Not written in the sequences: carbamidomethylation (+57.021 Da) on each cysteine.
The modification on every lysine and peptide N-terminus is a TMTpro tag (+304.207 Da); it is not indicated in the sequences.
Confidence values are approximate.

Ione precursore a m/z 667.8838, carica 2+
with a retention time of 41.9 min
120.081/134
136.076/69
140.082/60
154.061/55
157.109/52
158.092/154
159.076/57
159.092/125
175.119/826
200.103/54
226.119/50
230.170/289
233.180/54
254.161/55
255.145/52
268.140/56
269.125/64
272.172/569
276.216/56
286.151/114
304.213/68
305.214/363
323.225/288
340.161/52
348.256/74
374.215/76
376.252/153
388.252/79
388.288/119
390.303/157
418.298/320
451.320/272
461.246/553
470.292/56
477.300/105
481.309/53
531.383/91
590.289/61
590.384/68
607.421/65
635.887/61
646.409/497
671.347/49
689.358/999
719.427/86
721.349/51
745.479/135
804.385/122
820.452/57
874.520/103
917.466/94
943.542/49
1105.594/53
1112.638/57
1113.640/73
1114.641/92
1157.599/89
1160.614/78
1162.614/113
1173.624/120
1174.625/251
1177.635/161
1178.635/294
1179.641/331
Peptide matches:
* LLDVESAQR, probability 0.99
Modified residues: only the fixed ones
Elemental formula: C51[13C]7H100N14[15N]2O19
Theoretical neutral mass: 1333.7526 Da
Precursor mass error: +0.3 ppm
Matched intensity: 49%
Cleavages seen: 7 of 8
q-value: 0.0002
Protein: Phosphatase and actin regulator 1 (Phactr1, P62024)
Protein positions: 18-26
Neutral mass: 1333.753 Da
Stretches of unproven order: A7-Q8
Identified fragments: 157.109: y1-H2O+, 158.092: y1-NH3+, 159.076: internal SA, 175.119: y1+, 200.103: internal AQ, 286.151: y2-NH3+, 305.214: whole tag, 374.215: y3+, 390.303: a1+, 418.298: b1+, 461.246: y4+, 531.383: b2+, 590.289: y5+, 646.409: b3+, 671.347: y6-H2O+, 689.358: y6+, 745.479: b4+, 804.385: y7+, 874.520: b5+, 917.466: y8+, 943.542: b6-H2O+

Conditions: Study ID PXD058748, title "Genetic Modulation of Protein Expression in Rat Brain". Sampled organism(s): Rattus norvegicus. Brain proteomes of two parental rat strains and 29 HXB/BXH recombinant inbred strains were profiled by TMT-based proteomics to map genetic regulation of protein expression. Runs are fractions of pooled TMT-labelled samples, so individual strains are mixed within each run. Conditions of this sample: material: whole brain. The proteins were cleaved with trypsin. Note that the data were acquired on Orbitrap Fusion with HCD fragmentation.